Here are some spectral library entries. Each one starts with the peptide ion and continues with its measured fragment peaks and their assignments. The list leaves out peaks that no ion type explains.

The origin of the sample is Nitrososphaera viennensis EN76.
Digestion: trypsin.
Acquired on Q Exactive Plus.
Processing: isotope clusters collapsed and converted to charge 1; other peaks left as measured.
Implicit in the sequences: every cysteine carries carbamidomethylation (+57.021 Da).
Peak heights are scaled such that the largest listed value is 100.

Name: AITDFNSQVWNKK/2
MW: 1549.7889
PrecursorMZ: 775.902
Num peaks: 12
120.081 10 F immonium
129.102 20 y1-H2O
157.133 100 a2
185.128 45 b2
217.082 7 internal TD
275.206 6 y2
389.249 7 y3
575.333 22 y4
889.491 10 y7
1150.611 9 y9
1265.631 8 y10
1366.673 43 y11
Probability correct: 0.99